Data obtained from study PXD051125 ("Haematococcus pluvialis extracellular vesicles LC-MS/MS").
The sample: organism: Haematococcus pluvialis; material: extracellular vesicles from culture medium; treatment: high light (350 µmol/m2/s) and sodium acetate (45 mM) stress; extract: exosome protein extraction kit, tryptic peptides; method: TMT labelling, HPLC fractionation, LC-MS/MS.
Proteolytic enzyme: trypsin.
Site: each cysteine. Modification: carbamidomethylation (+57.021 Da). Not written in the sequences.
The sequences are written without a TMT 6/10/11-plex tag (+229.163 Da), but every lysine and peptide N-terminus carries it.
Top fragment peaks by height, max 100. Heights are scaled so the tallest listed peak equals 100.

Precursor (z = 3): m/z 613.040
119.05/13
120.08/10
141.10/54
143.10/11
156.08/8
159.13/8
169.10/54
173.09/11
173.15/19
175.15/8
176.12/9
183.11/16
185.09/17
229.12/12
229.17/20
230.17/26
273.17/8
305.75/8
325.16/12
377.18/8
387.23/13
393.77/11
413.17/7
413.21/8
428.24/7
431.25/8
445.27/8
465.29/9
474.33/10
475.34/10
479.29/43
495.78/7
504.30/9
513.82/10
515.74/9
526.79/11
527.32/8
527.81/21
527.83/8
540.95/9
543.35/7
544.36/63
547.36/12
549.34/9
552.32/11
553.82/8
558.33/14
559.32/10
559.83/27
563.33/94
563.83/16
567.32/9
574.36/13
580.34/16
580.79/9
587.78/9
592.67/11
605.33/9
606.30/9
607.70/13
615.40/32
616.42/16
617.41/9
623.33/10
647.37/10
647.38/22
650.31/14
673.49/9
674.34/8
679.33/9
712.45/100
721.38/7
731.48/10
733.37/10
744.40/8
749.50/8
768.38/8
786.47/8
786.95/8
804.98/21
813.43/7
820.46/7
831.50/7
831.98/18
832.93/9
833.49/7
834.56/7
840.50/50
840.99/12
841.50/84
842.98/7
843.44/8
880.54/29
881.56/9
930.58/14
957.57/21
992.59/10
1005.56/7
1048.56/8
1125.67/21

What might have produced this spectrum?
1) GSKPEPAPAPAK 98%

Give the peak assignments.
479.29 [b5++] | 527.81 [b6++] | 544.36 [y3] | 553.82 [y9++] | 563.33 [b7++] | 615.40 [y4] | 647.38 [b9++] | 712.45 [y5] | 731.48 [b3] | 880.54 [y7] | 957.57 [b5] | 1125.67 [b7]

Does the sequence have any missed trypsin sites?
None were missed.

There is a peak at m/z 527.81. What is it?
Assignment for m/z 527.81: b6++, i.e. the first 6 residues (GSKPEP), charge 2+.